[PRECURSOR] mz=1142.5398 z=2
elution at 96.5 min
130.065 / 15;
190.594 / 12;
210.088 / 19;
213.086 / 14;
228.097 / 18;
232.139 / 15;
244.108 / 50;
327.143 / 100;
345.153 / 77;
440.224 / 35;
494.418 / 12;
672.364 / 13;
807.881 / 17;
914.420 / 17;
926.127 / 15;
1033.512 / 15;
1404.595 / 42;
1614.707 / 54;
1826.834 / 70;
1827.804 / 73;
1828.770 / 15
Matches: {"GWTIPDPITDDDATNPLTEGR": "90%"}
Formula: C98H150N26O37; Error: -0.2 ppm; Bonds covered: 6 of 20; Precursor neutral mass: 2283.065 Da
Matched peaks: 213.086 [internal-PD]; 232.139 [y2+]; 244.108 [b2+]; 327.143 [b3-H2O+]; 345.153 [b3+]; 440.224 [b4-H2O+]; 672.364 [y6+]; 807.881 [y15++]; 1826.834 [y17+]

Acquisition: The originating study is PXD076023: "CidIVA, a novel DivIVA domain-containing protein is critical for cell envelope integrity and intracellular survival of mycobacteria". Recorded for this sample: organism: Mycobacterium smegmatis; material: cell lysate immunoprecipitate; treatment: anti-FLAG pull-down; time: 12 h growth. Proteolytic enzyme: trypsin. Spectra from orbitrap, fragmentation method HCD.